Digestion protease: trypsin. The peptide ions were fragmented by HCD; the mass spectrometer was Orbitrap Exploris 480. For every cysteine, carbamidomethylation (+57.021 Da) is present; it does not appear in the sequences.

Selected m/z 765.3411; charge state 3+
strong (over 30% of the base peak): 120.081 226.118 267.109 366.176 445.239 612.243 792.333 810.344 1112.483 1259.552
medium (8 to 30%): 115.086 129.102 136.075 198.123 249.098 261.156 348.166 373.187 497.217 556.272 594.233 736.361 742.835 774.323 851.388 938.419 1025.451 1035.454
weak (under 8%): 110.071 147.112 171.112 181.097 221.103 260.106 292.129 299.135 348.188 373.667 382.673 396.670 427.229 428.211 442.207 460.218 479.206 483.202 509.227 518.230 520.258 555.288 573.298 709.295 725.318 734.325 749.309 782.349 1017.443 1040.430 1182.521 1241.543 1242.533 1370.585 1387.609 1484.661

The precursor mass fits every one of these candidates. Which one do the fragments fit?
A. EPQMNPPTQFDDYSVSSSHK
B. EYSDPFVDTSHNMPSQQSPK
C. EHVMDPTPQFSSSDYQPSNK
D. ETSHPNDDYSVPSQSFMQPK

C, i.e. EHVMDPTPQFSSSDYQPSNK. Matched ions (b and y): 1 for A, 1 for B, 23 for C and 1 for D.

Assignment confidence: very strong, 99%
Fragment ions:
- 147.112: y1
- 261.156: y2
- 348.188: y3
- 445.239: y4
- 573.298: y5
- 736.361: y6
- 851.388: y7
- 938.419: y8
- 1025.451: y9
- 1112.483: y10
- 1259.552: y11
- 1387.609: y12
- 1484.661: y13
- 742.835: y13++
- 267.109: b2
- 366.176: b3
- 497.217: b4
- 612.243: b5
- 709.295: b6
- 810.344: b7
- 1035.454: b9
- 518.230: b9++
- 1182.521: b10
- 129.102: y1-H2O
- 427.229: y4-H2O
- 428.211: y4-NH3
- 555.288: y5-H2O
- 556.272: y5-NH3
- 1241.543: y11-H2O
- 1242.533: y11-NH3
- 1370.585: y12-NH3
- 734.325: y13-NH3++
- 249.098: b2-H2O
- 348.166: b3-H2O
- 479.206: b4-H2O
- 594.233: b5-H2O
- 792.333: b7-H2O
- 396.670: b7-H2O++
- 509.227: b9-H2O++
- 782.349: a7
- 198.123: PQ-CO internal
- 226.118: PQ internal
- 292.129: YQ internal
- 299.135: PSN internal
- 373.187: PQF internal
- 460.218: PQFS internal
- 483.202: HVMD internal
- 110.071: Imm-H
- 120.081: Imm-F
- 136.075: Imm-Y